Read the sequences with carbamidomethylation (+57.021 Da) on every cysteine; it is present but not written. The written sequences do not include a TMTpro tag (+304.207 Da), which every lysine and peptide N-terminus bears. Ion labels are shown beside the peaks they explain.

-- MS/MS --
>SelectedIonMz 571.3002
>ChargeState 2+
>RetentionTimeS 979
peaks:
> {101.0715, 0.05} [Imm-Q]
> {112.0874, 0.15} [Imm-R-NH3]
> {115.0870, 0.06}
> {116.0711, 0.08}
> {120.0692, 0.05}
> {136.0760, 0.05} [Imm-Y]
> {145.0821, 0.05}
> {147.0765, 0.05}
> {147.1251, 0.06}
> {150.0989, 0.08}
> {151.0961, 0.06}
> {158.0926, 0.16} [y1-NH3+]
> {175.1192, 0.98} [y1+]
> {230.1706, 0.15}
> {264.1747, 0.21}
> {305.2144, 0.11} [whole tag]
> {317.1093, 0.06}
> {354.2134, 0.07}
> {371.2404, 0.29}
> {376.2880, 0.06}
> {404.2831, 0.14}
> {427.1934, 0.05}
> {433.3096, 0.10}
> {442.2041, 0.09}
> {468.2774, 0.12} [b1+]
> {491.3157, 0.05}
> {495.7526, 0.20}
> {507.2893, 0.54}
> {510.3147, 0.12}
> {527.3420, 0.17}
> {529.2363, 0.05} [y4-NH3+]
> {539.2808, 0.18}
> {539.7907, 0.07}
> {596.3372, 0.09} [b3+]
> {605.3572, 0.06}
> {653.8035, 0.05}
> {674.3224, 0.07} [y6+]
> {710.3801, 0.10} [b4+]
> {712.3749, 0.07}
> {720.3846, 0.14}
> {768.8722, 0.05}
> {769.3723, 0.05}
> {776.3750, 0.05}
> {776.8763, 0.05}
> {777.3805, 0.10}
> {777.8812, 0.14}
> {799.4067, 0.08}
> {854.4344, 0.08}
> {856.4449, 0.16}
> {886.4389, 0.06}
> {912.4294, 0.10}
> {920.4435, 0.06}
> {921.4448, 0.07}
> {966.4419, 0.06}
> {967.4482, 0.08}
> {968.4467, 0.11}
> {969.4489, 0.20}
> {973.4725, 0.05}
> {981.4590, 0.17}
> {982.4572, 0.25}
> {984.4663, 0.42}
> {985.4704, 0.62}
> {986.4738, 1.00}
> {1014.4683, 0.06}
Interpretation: YAGNQER - probable
Modifications: only the fixed ones
Chemical formula: C42[13C]7H77N13[15N]2O16
Calculated monoisotopic mass: 1140.5848 Da
Mass error: +0.9 ppm
Backbone bonds with an ion: 4 of 6
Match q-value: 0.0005
Order not fixed by the main ion series: A2-G3, Q5-E6
Probably mixed in: VSGGDSSSSDRPVR, 3+, precursor 570.63. Ions: 371.2404 -> y3+ | 491.3157 -> b2+ | 527.3420 -> y4+ | 605.3572 -> b4+ | 720.3846 -> b5+

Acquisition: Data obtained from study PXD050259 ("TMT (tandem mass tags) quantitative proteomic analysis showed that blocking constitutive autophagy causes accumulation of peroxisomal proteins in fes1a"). The sample comes from Arabidopsis thaliana. Conditions of this sample: material: seedlings; medium: MS solid medium. Digestion protease: trypsin. Acquisition details: instrument Q Exactive HF, fragmentation HCD.